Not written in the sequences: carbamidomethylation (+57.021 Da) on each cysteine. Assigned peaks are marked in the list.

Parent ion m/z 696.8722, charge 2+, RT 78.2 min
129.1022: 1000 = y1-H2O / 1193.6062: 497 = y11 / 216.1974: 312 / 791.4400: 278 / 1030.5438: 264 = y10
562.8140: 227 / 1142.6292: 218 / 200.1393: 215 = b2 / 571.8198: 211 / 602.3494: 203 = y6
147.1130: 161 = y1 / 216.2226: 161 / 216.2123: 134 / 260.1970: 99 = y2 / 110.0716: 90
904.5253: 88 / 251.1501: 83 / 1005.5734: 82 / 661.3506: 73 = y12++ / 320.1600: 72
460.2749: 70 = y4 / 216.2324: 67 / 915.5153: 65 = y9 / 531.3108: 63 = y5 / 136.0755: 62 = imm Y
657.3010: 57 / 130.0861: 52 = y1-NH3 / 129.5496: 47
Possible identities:
#1 AKYDEALAAAELK 0.99
Bonds covered: 9 of 12 | Protein match: Outer membrane efflux protein (NAMH_1440, B9L644) | Residues: 437-449 | Measured neutral mass: 1391.730 Da | Order taken from the database: E5-L7, A10-E11
Probably mixed in: LHHTLPAFITSR (2+), giving b2 (251.1501); y7 (791.4400); y8 (904.5253); y9 (1005.5734); y10 (1142.6292)

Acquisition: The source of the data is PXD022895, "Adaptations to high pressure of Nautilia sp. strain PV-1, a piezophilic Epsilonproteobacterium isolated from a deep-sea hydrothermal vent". organism=Nautilia sp. PV-1. Sample conditions: strain: PV-1; material: cells; genome: NZ_CP026530. The peptides come from proteins digested with trypsin. MS instrument: Q Exactive HF.